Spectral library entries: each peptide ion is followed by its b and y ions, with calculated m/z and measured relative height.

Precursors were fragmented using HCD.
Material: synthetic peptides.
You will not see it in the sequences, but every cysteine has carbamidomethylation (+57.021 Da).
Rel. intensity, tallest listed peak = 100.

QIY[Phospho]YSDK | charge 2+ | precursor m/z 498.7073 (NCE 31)
147.113	35	y1
242.150	2	b2
262.140	27	y2
349.172	50	y3
434.678	6	y6++
512.235	41	y4
755.265	100	y5
850.302	5	b6
868.349	8	y6

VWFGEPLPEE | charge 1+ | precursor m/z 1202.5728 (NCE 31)
277.103	3	y2
286.155	17	b2
374.156	100	y3
433.223	5	b3
487.240	4	y4
490.245	2	b4
584.293	20	y5
619.287	7	b5
716.340	4	b6
829.424	8	b7

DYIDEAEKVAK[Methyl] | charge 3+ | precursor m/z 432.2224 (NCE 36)
161.128	36	y1
230.168	4	y4++
232.166	63	y2
279.098	18	b2
294.689	2	y5++
330.208	31	y6++
331.234	56	y3
394.729	21	y7++
452.243	66	y8++
459.329	67	y4
508.785	13	y9++
588.372	56	y5
659.409	100	y6
788.451	49	y7
903.478	98	y8

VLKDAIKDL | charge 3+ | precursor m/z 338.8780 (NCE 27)
132.102	26	y1
213.160	7	b2
247.129	23	y2
264.163	2	b5++
341.255	2	b3
375.224	96	y3
401.737	83	y7++
458.279	48	y8++
488.308	22	y4
527.319	10	b5
559.345	24	y5
674.372	100	y6
802.467	35	y7

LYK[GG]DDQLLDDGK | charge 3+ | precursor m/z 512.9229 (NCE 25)
147.113	2	y1
204.134	14	y2
274.140	7	y5++
277.155	8	b2
319.161	13	y3
330.682	6	y6++
375.177	5	b5++
434.188	40	y4
439.206	12	b6++
495.748	5	b7++
519.293	3	b3
547.272	100	y5
630.807	28	y10++
634.320	3	b4
660.356	42	y6
712.339	20	y11++
749.346	6	b5
788.415	2	y7
877.405	40	b6
903.442	2	y8
990.489	11	b7
1018.469	4	y9

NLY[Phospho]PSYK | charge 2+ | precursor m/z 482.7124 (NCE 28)
147.113	12	y1
228.134	21	b2
310.176	17	y2
397.208	11	y3
425.691	13	y6++
471.164	6	b3
494.261	100	y4
737.291	70	y5
850.375	9	y6

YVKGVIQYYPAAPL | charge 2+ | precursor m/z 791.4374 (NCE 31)
229.155	100	y2
263.139	1	b2
300.192	10	y3
394.737	1	b7++
448.255	1	b4
468.282	9	y5
476.269	2	b8++
547.324	3	b5
631.345	2	y6
660.408	3	b6
788.466	3	b7
951.530	7	b8
1114.593	9	b9
1282.683	2	b11
1353.720	10	b12

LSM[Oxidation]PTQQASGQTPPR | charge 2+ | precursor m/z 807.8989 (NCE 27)
175.119	3	y1
201.123	2	b2
272.172	4	y2
348.159	17	b3
369.224	62	y3
470.272	13	y4
546.259	3	b5
585.797	2	y11++
598.331	2	y5
634.323	77	y12++
655.352	15	y6
674.318	6	b6
707.841	43	y13++
742.384	26	y7
751.357	6	y14++
802.376	6	b7
813.421	32	y8
873.413	5	b8
941.480	29	y9
960.445	2	b9
1069.538	16	y10
1145.526	4	b11
1170.586	5	y11
1246.573	9	b12
1267.639	100	y12
1414.674	1	y13

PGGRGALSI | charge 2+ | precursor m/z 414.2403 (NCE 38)
132.102	63	y1
155.081	7	b2
219.134	69	y2
248.635	27	b6++
305.177	31	b7++
348.693	24	b8++
368.204	11	b4
425.226	5	b5
496.263	65	b6
609.347	84	b7
673.399	15	y7
696.379	39	b8
730.421	100	y8

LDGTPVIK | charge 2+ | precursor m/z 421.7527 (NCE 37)
147.113	36	y1
229.118	23	b2
260.197	93	y2
286.140	5	b3
359.265	10	y3
387.187	1	b4
456.318	100	y4
557.366	4	y5
583.309	4	b6
614.387	21	y6
729.414	28	y7

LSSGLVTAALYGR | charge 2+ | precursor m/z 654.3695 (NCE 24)
175.119	2	y1
201.123	17	b2
232.140	11	y2
345.177	19	b4
395.204	18	y3
425.743	2	y8++
458.261	26	b5
508.288	16	y4
554.311	6	y11++
557.329	18	b6
579.325	32	y5
597.828	4	y12++
650.362	35	y6
658.377	4	b7
729.414	4	b8
751.410	100	y7
800.451	3	b9
850.478	68	y8
913.535	2	b10
963.562	8	y9
1020.584	11	y10
1107.616	19	y11
1194.648	7	y12

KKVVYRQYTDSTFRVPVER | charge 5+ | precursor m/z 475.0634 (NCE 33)
129.102	64	b2++
175.119	56	y1
228.171	4	b4++
250.645	9	y4++
257.197	6	b2
301.524	1	b7+++
304.162	24	y2
335.194	7	y8+++
355.878	1	b8+++
356.266	4	b3
378.230	13	y6++
387.753	4	b6++
389.561	2	b9+++
403.230	13	y3
427.903	2	b10+++
451.764	100	y7++
455.334	2	b4
500.283	26	y4
502.288	61	y8++
533.314	17	b8++
545.804	78	y9++
583.838	6	b9++
585.304	9	y14+++
591.653	6	b14+++
599.351	9	y5
603.317	50	y10++
624.676	2	b15+++
639.659	3	y15+++
641.351	10	b10++
653.841	5	y11++
672.681	1	y16+++
684.867	2	b11++